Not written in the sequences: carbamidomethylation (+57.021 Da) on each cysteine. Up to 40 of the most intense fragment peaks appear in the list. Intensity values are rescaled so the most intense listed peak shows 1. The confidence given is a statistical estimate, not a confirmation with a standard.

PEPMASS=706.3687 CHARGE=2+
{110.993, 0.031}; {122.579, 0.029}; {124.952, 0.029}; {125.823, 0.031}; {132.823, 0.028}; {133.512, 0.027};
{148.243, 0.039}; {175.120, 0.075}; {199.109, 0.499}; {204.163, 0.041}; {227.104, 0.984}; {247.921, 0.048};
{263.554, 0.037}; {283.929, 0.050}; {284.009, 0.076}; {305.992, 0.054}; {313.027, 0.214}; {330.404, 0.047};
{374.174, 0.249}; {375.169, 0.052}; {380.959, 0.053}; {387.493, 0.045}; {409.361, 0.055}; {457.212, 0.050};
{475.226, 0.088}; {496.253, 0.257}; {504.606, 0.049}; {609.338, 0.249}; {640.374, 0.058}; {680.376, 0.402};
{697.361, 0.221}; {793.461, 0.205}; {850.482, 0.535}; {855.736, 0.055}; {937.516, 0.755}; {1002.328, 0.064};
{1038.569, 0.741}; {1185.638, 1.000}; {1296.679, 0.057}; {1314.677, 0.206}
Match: PEFTSGLAIASYR
How sure: 99%
Mods: none
Calculated monoisotopic mass: 1410.7143 Da
Precursor mass error: +6.0 ppm
Matched intensity: 84%
Measured neutral mass: 1410.723 Da
Order not shown by the fragments: A10-Y12
Fragment ions: 175.12: y1, 199.11: a2, 227.10: b2, 374.17: b3, 457.21: b4-18, 475.23: b4, 496.25: y4, 609.34: y5, 680.38: y6, 697.36: precursor-18(2+), 793.46: y7, 850.48: y8, 937.52: y9, 1038.57: y10, 1185.64: y11, 1314.68: y12

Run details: Species sampled: Homo sapiens. Ions fragmented via HCD.